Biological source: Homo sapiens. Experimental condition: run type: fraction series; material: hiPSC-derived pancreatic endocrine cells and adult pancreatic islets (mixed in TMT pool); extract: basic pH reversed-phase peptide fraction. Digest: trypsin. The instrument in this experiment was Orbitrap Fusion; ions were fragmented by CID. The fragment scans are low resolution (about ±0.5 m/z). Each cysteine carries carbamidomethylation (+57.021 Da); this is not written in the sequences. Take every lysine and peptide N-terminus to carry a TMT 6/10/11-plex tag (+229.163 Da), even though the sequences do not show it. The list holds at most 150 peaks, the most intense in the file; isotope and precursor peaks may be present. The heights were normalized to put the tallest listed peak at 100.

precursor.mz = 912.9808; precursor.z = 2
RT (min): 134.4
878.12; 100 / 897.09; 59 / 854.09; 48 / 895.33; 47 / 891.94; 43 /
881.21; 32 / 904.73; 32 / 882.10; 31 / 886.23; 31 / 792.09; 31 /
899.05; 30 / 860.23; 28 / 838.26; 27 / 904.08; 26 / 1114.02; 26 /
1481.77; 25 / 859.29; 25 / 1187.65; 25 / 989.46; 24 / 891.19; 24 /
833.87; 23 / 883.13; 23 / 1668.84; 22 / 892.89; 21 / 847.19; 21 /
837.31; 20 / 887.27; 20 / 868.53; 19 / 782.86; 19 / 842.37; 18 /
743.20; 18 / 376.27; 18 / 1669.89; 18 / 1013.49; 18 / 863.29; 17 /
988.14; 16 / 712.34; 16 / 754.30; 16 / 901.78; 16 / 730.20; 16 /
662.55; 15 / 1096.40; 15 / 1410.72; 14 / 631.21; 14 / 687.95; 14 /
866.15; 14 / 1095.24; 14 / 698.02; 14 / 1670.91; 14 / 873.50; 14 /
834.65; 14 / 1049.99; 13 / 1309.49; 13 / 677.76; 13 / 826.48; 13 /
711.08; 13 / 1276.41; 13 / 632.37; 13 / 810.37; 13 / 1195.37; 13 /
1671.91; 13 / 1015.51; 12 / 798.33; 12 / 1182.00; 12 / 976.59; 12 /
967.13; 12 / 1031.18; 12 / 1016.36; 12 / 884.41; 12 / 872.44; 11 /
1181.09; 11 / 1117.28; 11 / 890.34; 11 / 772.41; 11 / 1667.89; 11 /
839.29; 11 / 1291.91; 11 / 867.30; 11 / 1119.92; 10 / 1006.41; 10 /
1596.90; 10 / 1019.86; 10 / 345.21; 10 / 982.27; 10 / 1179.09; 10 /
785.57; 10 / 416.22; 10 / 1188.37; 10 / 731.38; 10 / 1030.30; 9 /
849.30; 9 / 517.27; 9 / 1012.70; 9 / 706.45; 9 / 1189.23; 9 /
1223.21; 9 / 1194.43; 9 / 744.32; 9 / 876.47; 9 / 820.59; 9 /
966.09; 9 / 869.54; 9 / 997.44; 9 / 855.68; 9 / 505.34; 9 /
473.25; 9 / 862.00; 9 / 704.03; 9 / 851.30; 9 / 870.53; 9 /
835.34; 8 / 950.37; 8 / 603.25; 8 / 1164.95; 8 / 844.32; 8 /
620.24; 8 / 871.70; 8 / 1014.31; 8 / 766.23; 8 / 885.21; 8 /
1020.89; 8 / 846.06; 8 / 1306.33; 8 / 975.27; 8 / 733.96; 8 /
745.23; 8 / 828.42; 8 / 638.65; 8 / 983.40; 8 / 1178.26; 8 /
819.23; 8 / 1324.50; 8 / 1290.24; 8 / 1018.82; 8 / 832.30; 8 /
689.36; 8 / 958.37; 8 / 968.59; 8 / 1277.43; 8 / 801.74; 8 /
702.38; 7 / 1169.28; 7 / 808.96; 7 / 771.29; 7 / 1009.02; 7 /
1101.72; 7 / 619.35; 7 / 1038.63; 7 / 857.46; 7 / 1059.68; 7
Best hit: DATNVEESFTILTR
Certainty: 0.90
Could also be: none
Modified residues: only the fixed ones; Molecular formula: C76[13C]4H130N19[15N]O28; Calculated monoisotopic mass: 1823.9468 Da; Intensity explained: 9%; Source protein: Ras-related protein Rab-39A (RAB39A, Q14964); Location: 160-173; Taxon: Homo sapiens; Measured neutral mass: 1823.947 Da; Residues whose order the peaks leave open: S8-R14
What each peak is: 345.21 b1, 416.22 b2, 517.27 b3, 603.25 y5 or a4, 631.21 b4, 702.38 a5, 712.34 b5-H2O, 730.20 b5, 731.38 b5 iso1, 837.31 y7, 842.37 b6-NH3, 859.29 b6, 904.08 parent-H2O 2+